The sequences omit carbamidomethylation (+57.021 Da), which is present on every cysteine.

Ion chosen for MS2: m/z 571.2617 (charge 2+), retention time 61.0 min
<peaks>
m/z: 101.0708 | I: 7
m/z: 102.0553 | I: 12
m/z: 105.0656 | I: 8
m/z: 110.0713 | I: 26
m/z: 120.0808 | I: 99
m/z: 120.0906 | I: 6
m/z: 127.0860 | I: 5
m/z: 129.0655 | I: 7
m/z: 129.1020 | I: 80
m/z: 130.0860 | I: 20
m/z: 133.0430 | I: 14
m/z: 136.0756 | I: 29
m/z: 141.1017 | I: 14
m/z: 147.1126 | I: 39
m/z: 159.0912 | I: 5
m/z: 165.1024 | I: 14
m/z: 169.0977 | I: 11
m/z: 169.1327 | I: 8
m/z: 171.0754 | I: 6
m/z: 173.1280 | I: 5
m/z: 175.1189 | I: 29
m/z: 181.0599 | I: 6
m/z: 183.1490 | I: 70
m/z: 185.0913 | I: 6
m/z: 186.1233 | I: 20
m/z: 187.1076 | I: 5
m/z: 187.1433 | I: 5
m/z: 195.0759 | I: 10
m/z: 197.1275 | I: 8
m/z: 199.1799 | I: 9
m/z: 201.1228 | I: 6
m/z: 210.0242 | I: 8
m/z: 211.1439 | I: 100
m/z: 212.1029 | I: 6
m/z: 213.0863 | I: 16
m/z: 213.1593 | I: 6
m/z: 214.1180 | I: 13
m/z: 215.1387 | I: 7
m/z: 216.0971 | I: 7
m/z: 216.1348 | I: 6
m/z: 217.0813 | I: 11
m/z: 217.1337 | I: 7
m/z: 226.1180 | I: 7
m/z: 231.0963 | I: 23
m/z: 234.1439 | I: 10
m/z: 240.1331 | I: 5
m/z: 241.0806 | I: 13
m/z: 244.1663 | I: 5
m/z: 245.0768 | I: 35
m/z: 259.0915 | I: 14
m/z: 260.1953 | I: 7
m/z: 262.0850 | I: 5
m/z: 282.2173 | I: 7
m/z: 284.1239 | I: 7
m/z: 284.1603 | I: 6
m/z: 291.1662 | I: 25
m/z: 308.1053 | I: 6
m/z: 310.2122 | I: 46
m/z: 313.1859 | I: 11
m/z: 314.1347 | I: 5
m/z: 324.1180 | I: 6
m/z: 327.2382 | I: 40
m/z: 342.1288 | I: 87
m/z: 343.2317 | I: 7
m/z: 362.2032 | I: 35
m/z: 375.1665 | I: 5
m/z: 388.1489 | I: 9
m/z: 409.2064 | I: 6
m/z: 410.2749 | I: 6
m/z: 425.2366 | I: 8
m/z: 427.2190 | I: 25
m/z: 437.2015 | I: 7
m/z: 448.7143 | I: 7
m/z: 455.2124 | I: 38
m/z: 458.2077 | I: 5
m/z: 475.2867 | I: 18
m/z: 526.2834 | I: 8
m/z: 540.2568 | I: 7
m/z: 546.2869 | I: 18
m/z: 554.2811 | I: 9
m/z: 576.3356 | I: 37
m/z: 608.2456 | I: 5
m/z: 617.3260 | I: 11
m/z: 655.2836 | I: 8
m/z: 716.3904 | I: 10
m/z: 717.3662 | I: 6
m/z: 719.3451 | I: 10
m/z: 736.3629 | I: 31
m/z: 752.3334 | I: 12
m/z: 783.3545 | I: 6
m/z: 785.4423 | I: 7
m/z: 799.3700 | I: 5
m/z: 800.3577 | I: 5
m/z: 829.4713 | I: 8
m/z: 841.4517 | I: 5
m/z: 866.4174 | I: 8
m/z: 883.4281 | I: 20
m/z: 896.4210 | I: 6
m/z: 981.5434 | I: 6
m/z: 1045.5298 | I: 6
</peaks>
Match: EEFCTLAGSK, secure, 99%
Modified residues: only the fixed ones
Share of listed intensity explained: 34%
Bond coverage: 8 of 9
Measured neutral mass: 1140.509 Da
Specificity: one end was not made by the enzyme
What each peak is: 102.0553 a1, 120.0808 imm. F, 129.1020 y1-H2O, 130.0860 y1-NH3, 133.0430 imm. C(cam), 147.1126 y1, 216.0971 internal AGS, 216.1348 y2-H2O, 231.0963 a2, 234.1439 y2, 241.0806 b2-H2O, 259.0915 b2, 291.1662 y3, 362.2032 y4, 375.1665 internal CTL, 388.1489 b3-H2O, 475.2867 y5, 576.3356 y6, 719.3451 y7-NH3, 736.3629 y7, 866.4174 y8-NH3, 883.4281 y8

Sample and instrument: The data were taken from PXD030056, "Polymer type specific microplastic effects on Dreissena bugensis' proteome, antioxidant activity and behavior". The specimen is from Dreissena rostriformis bugensis. Conditions of this sample: material: digestive gland. The proteins were cleaved with trypsin. The measurements were made on Q Exactive HF-X.